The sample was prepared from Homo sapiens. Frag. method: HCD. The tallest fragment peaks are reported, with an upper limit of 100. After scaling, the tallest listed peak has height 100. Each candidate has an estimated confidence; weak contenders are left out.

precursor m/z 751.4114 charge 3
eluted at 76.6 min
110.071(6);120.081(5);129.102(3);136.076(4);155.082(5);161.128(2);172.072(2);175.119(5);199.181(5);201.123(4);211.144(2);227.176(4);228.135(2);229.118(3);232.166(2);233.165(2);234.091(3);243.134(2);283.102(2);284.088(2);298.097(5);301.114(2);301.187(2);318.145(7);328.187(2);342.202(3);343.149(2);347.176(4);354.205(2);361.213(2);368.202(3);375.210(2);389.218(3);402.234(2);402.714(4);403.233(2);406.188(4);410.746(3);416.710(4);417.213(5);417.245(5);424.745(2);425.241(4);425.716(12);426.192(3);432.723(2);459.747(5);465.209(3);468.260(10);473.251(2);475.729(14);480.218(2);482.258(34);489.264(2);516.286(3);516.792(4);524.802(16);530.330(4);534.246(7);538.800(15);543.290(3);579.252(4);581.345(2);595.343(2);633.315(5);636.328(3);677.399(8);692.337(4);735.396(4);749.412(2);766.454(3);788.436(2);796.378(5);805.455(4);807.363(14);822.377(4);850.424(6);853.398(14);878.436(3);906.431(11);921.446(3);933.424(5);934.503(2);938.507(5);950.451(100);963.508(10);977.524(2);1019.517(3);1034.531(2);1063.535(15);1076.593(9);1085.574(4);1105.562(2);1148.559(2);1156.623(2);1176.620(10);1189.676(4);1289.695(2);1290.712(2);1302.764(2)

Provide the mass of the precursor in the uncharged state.
Applying (m/z − 1.00728) × 3 yields 2251.212 Da.

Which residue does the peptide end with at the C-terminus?
Arginine, i.e. R.

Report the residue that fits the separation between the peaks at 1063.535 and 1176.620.
Observed difference: 113.085. Matching residue: leucine or isoleucine (L/I). Residue mass: 113.084.

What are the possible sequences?
HC[Carbamidomethyl]KPLVDILILPGYVQAC[Carbamidomethyl]R, probable

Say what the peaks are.
imm(H) 110.071; imm(Y) 136.076; internal PG 155.082; y1 175.119; internal IL-CO 199.181; internal DI-CO 201.123; internal PL 211.144; internal IL 227.176; internal VQ 228.135; internal DI 229.118; b2 298.097; internal PGY 318.145; internal LVD 328.187; internal DIL 342.202; b6++ 368.202; y3 406.188; b7-H2O++ 416.710; internal PGYV 417.213; internal PLVD 425.241; b7++ 425.716; b3 426.192; b8-H2O++ 473.251; y8++ 475.729; b8++ 482.258; y4 534.246; b9++ 538.800; b10++ 595.343; y5 633.315; b5 636.328; b6 735.396; y6 796.378; b7 850.424; y7 853.398; y8-NH3 933.424; y8 950.451; b8 963.508; y9 1063.535; b9 1076.593; y10 1176.620; b10 1189.676; y11 1289.695; b11 1302.764

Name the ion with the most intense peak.
m/z 950.451 corresponds to y8, i.e. the last 8 residues (PGYVQACR), charge 1+.

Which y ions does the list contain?
y1, y3, y4, y5, y6, y7, y8, y9, y10 and y11.

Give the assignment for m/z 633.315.
m/z 633.315: y5, the last 5 residues (VQACR), charge 1+.